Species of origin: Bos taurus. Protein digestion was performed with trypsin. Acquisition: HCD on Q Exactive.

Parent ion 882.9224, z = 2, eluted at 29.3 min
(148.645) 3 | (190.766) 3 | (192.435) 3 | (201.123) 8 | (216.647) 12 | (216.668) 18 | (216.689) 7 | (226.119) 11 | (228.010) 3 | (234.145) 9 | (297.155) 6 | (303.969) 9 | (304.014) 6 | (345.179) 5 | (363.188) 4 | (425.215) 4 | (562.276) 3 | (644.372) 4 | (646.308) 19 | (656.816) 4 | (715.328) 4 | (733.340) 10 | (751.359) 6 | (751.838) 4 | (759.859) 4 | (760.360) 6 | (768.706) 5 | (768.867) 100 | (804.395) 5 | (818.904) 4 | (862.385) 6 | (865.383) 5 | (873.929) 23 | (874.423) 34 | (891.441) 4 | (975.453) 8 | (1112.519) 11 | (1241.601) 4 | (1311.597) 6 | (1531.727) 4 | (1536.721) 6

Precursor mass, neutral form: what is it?
The m/z less the proton mass (1.00728), all multiplied by 2, is 1763.830 Da.

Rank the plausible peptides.
EVPQAQHLESPGEESK
Confidence: almost certain, 99%

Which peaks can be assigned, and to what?
201.12 (a2), 226.12 (internal PQ), 234.15 (y2), 297.16 (internal PQA), 345.18 (y3-H2O), 363.19 (y3), 425.22 (internal PQAQ), 562.28 (internal PQAQH), 646.31 (y6), 715.33 (y7-H2O), 733.34 (y7), 759.86 (y14-H2O 2+), 760.36 (y14-NH3 2+), 768.87 (y14 2+), 862.39 (y8), 873.93 (p-H2O 2+), 874.42 (p-NH3 2+), 975.45 (y9), 1112.52 (y10), 1311.60 (y12), 1531.73 (b14), 1536.72 (y14)

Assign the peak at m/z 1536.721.
The ion observed at m/z 1536.721 is y14. It represents the last 14 residues (PQAQHLESPGEESK), charge 1+.